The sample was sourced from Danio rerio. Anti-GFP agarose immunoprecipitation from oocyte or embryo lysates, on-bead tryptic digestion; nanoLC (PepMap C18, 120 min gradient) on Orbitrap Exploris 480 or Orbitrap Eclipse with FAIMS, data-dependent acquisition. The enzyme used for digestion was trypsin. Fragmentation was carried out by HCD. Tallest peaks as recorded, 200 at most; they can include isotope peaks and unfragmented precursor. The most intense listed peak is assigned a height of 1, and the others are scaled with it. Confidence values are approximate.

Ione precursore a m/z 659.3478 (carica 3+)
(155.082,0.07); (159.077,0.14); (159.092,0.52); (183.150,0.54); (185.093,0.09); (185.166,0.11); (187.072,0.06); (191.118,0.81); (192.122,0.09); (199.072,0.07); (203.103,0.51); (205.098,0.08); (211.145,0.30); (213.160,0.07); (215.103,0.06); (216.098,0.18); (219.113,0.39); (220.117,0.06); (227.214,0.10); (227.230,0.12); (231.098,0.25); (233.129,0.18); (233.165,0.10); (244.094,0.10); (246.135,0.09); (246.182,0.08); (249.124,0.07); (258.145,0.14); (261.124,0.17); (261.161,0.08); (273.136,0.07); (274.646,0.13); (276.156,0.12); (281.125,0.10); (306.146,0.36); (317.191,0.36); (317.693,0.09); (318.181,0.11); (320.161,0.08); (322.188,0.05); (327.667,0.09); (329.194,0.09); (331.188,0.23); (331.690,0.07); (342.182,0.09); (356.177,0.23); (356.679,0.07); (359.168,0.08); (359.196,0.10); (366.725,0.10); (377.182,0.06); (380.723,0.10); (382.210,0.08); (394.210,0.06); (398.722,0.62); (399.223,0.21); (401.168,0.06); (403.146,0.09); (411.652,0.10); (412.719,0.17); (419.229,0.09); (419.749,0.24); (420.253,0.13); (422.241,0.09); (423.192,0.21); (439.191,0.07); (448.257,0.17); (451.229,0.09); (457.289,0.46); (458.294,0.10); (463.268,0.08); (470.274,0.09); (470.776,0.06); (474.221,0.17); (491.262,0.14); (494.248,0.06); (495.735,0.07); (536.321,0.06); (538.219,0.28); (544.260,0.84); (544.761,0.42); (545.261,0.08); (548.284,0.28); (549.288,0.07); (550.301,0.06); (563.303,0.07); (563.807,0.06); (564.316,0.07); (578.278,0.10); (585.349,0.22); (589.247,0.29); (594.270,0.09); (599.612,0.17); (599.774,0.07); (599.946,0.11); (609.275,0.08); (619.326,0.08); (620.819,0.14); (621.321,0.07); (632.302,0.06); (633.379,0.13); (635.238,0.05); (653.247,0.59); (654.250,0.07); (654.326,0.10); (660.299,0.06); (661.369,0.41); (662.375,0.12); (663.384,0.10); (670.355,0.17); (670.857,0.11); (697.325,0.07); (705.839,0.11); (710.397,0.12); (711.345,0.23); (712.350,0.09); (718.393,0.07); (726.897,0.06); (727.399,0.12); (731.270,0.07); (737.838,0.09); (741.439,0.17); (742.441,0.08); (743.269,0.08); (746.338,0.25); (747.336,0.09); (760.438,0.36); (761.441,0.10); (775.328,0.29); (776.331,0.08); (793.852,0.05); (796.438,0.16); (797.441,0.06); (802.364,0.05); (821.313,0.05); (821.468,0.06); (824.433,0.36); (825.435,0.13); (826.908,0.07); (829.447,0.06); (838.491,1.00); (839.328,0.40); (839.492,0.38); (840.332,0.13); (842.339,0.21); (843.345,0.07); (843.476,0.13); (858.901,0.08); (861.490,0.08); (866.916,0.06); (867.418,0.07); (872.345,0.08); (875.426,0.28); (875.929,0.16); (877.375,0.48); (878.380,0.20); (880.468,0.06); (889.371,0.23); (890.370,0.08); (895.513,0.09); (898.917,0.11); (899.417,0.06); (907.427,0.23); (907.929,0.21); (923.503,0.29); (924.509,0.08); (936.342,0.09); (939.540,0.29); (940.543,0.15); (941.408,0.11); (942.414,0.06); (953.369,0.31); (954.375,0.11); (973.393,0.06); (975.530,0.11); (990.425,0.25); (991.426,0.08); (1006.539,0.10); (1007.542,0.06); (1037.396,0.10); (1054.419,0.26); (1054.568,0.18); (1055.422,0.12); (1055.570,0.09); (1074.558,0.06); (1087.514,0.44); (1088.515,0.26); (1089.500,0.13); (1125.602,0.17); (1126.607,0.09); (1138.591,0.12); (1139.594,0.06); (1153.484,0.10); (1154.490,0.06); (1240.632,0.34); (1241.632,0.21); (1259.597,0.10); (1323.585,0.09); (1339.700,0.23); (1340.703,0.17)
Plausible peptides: {"AFTGFIVDADTPGVQPGRK": "99%"}
Mods: none | Monoisotopic mass: 1975.0163 Da | Intensity explained: 26% | Cleavages seen: 13 of 18 | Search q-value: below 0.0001 | Precursor neutral mass: 1975.022 Da | Order not shown by the fragments: A1-F2, G13-V14, P16-K19
Labelled peaks: {"457.289": "y4", "585.349": "y5 +Q", "741.439": "y7 +GV", "838.491": "y8 +P", "419.749": "y8++", "939.540": "y9 +T", "470.274": "y9++", "1054.568": "y10 +D", "1125.602": "y11 +A", "563.303": "y11++", "1240.632": "y12 +D", "620.819": "y12++", "1339.700": "y13 +V", "670.355": "y13++", "726.897": "y14++ +I", "219.113": "b2 +AF", "320.161": "b3 +T", "377.182": "b4 +G", "821.468": "y8-NH3", "619.326": "b6-H2O", "718.393": "b7-H2O", "191.118": "a2", "306.146": "internal-FTG", "318.181": "internal-GFI", "382.210": "internal-PGVQ", "399.223": "internal-IVDA", "401.168": "internal-VDAD", "403.146": "internal-DADT", "419.229": "internal-TGFI", "192.122": "a2 isotope", "220.117": "b2 isotope", "420.253": "y8++ isotope", "458.294": "y4 isotope", "470.776": "y9++ isotope", "563.807": "y11++ isotope", "621.321": "y12++ isotope", "670.857": "y13++ isotope", "742.441": "y7 isotope", "839.492": "y8 isotope", "940.543": "y9 isotope", "1055.570": "y10 isotope", "1126.607": "y11 isotope", "1241.632": "y12 isotope", "1340.703": "y13 isotope"}
Probably co-isolated: YPIEHGIITNWDDM(ox)EK, 3+, precursor 659.64. Ions: b2 261.124, y2 276.156, y3 423.192, y4 538.219, y5 653.247, y6 839.328, b8 923.503, y7 953.369, y8 1054.419, b10 1138.591